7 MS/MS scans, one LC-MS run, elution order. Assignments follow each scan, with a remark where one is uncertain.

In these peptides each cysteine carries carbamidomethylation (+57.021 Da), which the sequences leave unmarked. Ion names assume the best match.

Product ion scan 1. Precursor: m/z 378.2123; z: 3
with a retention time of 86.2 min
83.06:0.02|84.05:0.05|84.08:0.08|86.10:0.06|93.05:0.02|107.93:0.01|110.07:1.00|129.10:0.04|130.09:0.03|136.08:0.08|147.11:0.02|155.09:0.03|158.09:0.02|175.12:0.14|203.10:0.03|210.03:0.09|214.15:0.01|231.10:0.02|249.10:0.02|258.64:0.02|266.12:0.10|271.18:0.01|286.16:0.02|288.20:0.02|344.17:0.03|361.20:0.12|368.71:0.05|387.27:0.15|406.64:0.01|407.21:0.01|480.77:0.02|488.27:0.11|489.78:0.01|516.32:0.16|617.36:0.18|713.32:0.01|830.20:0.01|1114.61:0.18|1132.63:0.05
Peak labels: {"175.12": "y1+ +R", "288.20": "y2+ +L", "387.27": "y3+ +V", "617.36": "y5+ +TE", "266.12": "b2+ +HQ", "258.64": "b4++ +IH", "158.09": "y1-NH3+", "271.18": "y2-NH3+", "368.71": "y6-H2O++", "249.10": "b2-NH3+", "361.20": "b3-H2O+", "203.10": "internal-TE-CO", "231.10": "internal-TE", "84.05": "E-H2O immonium", "86.10": "L/I immonium", "110.07": "H immonium"}
Candidate peptides:
1. HQIHTEVLR	near certain, 98%
Precursor error: +0.2 ppm
Bond coverage: 5 of 8
Organism: Helicobacter pylori

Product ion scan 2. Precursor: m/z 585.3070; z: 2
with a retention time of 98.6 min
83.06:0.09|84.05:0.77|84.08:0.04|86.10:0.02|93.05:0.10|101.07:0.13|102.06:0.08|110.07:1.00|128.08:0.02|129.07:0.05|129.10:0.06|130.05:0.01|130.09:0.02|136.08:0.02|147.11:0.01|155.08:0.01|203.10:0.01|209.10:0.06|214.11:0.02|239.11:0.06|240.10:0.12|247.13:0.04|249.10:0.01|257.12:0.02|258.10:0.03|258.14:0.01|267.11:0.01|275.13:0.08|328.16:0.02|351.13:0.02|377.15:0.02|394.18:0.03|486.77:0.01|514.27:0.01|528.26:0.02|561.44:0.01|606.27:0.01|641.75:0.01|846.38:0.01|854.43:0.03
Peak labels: no assignments
Candidate peptides: unknown

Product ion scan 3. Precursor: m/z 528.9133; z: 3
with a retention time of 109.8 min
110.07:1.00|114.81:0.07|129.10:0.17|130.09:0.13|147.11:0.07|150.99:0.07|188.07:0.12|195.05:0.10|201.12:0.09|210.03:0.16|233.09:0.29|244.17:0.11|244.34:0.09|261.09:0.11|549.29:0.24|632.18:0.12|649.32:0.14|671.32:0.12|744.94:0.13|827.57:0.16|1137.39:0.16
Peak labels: no assignments
Candidate peptides: no confident match

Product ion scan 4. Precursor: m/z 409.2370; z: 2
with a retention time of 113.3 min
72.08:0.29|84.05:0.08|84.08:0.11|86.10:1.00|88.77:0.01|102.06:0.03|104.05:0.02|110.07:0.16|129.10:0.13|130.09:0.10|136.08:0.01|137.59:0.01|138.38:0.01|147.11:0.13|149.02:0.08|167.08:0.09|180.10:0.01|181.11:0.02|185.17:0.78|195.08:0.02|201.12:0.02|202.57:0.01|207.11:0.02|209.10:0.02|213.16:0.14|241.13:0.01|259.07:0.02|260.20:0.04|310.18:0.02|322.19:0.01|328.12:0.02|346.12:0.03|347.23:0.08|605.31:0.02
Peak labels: {"147.11": "y1+ +K", "260.20": "y2+ +L", "347.23": "y3+ +S", "605.31": "y5+ +EE", "213.16": "b2+ +LV", "129.10": "y1-H2O+", "130.09": "y1-NH3+", "185.17": "a2+", "201.12": "internal-SL", "328.12": "internal-EES-H2O", "346.12": "internal-EES", "72.08": "V immonium", "84.05": "E-H2O immonium", "84.08": "K-NH3 immonium", "86.10": "L/I immonium", "102.06": "E immonium"}
Candidate peptides:
1. LVEESLK	long shot, 30%
2. something unlisted	likely, 70%

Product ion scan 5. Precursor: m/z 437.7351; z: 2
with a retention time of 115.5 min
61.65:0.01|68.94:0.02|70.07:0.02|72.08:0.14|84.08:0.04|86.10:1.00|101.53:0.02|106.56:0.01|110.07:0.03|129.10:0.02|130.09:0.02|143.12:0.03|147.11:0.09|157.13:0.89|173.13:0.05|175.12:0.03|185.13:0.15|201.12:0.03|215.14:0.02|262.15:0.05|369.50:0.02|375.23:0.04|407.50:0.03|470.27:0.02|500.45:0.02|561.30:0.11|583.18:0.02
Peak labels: {"175.12": "y1+ +R", "262.15": "y2+ +S", "375.23": "y3+ +L", "561.30": "y5+ +GE", "185.13": "b2+ +AI", "157.13": "a2+", "173.13": "internal-LS-CO", "201.12": "internal-LS", "86.10": "L/I immonium"}
Candidate peptides:
1. AIEGELSR	likely, 70%
2. something unlisted	long shot, 30%

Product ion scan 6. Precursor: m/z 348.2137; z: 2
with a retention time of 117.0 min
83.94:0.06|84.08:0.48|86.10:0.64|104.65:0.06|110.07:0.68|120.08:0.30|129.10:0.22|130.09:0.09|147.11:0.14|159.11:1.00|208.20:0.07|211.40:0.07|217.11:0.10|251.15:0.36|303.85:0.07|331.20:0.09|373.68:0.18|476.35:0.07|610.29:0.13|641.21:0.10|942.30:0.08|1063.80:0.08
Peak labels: no assignments
Candidate peptides: unknown

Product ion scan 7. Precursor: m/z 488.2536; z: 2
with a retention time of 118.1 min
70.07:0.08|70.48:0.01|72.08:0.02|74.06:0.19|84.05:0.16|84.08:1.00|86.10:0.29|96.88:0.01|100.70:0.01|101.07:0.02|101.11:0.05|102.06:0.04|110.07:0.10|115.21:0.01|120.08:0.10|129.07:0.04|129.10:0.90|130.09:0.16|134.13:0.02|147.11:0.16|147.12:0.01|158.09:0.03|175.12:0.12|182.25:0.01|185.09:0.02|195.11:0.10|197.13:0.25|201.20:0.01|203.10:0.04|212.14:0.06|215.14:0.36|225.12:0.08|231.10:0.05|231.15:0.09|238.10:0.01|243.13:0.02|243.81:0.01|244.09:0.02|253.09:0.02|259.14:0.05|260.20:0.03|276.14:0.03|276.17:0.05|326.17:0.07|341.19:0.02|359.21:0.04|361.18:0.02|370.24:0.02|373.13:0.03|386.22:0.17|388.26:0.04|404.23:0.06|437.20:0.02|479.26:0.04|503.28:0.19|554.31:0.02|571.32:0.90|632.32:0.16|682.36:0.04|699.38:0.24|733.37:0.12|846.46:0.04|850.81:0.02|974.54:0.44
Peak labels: {"147.11": "y1+ +K", "260.20": "y2+ +I", "388.26": "y3+ +Q", "503.28": "y4+ +D", "733.37": "y6+ +TE", "846.46": "y7+ +L", "243.13": "b2+ +EL", "129.10": "y1-H2O+", "130.09": "y1-NH3+", "370.24": "y3-H2O+", "225.12": "b2-H2O+", "326.17": "b3-H2O+", "102.06": "a1+", "215.14": "a2+", "373.13": "internal-EDQ", "74.06": "T immonium", "84.05": "E-H2O immonium", "84.08": "K-NH3 immonium", "86.10": "L/I immonium", "101.07": "Q immonium", "101.11": "K immonium"}
Candidate peptides:
1. ELTEDQIK	near certain, 99%
Precursor error: +0.6 ppm
Bond coverage: 6 of 7

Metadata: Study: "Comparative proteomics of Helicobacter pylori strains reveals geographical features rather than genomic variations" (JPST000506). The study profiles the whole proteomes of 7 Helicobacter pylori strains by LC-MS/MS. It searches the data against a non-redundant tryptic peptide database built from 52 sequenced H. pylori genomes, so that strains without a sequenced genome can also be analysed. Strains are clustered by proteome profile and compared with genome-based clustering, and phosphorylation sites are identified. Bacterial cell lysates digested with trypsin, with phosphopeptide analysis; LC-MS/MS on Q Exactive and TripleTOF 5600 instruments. Conditions of this sample: organism: Helicobacter pylori. The protease used was trypsin.